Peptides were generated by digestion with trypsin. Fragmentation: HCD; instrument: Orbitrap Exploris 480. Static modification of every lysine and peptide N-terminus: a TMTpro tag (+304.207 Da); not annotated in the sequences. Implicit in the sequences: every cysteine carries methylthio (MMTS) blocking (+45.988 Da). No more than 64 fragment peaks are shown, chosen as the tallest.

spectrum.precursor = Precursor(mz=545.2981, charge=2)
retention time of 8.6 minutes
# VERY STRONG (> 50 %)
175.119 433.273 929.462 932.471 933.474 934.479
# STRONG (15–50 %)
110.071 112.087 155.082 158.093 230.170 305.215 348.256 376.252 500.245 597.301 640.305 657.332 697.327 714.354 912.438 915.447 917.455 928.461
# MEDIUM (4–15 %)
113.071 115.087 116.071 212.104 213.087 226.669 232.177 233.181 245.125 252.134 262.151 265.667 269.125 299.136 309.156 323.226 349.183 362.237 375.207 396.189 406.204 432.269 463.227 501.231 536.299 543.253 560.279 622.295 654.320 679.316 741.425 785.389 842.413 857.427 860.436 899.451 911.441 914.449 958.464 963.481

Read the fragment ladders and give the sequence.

Precursor record: m/z 545.2981 | charge 2+ | neutral mass 1088.582 Da.

y ions: C-terminus first, starting mass water plus a proton (19.018):
y1 175.119: +156.101 = R
y2 262.151: +87.032 = S
y3 349.183: +87.032 = S
y4 406.204: +57.021 = G
y5 463.227: +57.023 = G
y6 560.279: +97.052 = P
y7 657.332: +97.053 = P
y8 714.354: +57.022 = G
What is left from the last y ion to MH+: 375.23 = A with the terminal +304.21

b series, N-terminal end first, starting from the mass of a proton (1.007):
b1 376.252: +375.245 = A with the terminal +304.21
b2 433.273: +57.021 = G
b 741.425: +308.152 = an unresolved gap
Delta mass, final b ion to full peptide (MH+ minus water): 330.15 = an unresolved gap

The peptide assignment is AGPPGGSSR, for which the calculated mass is 1088.590 Da.

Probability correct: 0.99
Ions assigned:
175.119 y1
433.273 b2
640.305 y7-NH3
697.327 y8-NH3
714.354 y8
657.332 y7
376.252 b1
158.093 y1-NH3
112.087 imm(R-NH3)
348.256 a1
305.215 cleaved tag
543.253 y6-NH3
560.279 y6
212.104 PGG internal
262.151 y2
309.156 GPPG internal
741.425 b6
245.125 y2-NH3
252.134 GPP internal
349.183 y3
463.227 y5
396.189 PPGGS internal
299.136 PGGS internal
406.204 y4
536.299 precursor-H2O 2+